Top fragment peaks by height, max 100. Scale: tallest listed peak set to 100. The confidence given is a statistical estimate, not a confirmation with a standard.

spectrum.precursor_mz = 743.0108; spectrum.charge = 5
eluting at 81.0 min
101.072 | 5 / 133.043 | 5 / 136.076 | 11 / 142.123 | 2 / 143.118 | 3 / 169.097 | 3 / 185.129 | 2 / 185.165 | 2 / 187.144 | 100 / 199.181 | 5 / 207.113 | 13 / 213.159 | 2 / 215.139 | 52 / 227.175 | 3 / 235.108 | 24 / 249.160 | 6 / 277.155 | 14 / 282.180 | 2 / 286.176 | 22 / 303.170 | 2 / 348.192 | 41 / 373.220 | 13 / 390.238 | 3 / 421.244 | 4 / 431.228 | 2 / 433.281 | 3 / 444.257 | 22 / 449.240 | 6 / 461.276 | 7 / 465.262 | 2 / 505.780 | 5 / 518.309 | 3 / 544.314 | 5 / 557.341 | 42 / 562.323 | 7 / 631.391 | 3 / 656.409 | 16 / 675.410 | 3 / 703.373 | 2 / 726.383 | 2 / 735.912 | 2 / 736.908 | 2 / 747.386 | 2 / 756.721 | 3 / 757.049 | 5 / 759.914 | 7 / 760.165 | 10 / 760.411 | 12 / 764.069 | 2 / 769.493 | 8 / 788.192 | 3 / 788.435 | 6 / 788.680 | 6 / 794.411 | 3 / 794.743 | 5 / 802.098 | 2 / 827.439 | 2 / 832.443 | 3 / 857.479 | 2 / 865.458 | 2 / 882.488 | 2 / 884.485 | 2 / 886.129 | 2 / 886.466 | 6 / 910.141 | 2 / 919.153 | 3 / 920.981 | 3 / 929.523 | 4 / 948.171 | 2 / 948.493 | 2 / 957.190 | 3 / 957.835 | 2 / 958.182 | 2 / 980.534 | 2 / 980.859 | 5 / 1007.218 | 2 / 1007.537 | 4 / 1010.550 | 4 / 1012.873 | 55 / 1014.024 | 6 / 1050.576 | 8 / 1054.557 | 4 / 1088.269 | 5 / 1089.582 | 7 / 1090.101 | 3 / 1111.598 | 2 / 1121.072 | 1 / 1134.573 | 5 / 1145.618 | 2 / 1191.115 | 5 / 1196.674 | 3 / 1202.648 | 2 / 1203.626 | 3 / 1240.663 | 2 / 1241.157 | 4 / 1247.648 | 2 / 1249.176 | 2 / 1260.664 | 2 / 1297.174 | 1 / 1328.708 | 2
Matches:
1. TLAYLLPAIVHINHQPYLERGDGPIC(+57.02)LVLAPTR	very strong
PTMs: carbamidomethylation on C26
Elemental formula: C170H272N46O45S
Error: +1.2 ppm
Explained intensity: 76%
Bond coverage: 17 of 32
Protein match: Probable ATP-dependent RNA helicase DDX17 (DDX17, Q92841)
Position in protein: 222-254
Species: Homo sapiens
Measured neutral mass: 3710.018 Da
Residues the ladder does not order: T1-L2, A8-I9, H11-I12, N13-L18, E19-D22, G23-I25, P31-R33
Fragment annotation:
m/z 101.072: imm. Q
m/z 133.043: imm. C(cam)
m/z 136.076: imm. Y
m/z 169.097: int(PA)
m/z 185.129: int(LA)
m/z 185.165: int(IV-CO)
m/z 187.144: a2+
m/z 199.181: int(LL-CO)
m/z 207.113: int(AY-CO)
m/z 213.159: int(IV)
m/z 215.139: b2+
m/z 227.175: int(LL)
m/z 235.108: int(AY)
m/z 249.160: int(YL-CO)
m/z 277.155: int(YL)
m/z 282.180: int(LPA)
m/z 286.176: b3+
m/z 348.192: int(LAY)
m/z 373.220: y3+
m/z 390.238: int(YLL)
m/z 421.244: a4+
m/z 431.228: b4-H2O+
m/z 444.257: y4+
m/z 449.240: b4+
m/z 461.276: int(LAYL)
m/z 465.262: y8++
m/z 518.309: int(PAIVH)
m/z 544.314: b5-H2O+
m/z 557.341: y5+
m/z 562.323: b5+
m/z 631.391: int(PAIVHI)
m/z 656.409: y6+
m/z 675.410: b6+
m/z 769.493: y7+
m/z 827.439: y15++
m/z 886.129: y23+++
m/z 886.466: y23+++ iso1
m/z 919.153: y24+++
m/z 929.523: y8+
m/z 980.534: y26+++
m/z 1012.873: y27+++
m/z 1050.576: y28+++
m/z 1088.269: y29+++
m/z 1196.674: y11+
m/z 1203.626: y21++
m/z 1249.176: b22-H2O++
m/z 1328.708: y23++

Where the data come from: Organism: Homo sapiens. This is a methods study that refines preparation of the anti-K-GG (di-glycine remnant) antibody for routine enrichment and quantification of ubiquitination sites. Triple-SILAC Jurkat cells were left untreated or treated with the proteasome inhibitor MG132 or the deubiquitinase inhibitor PR-619, K-GG enriched and fractionated by basic reversed-phase chromatography. Separate runs titrate the protein input amount and the amount of crosslinked antibody. The proteins underwent trypsin digestion. The data were collected using HCD fragmentation.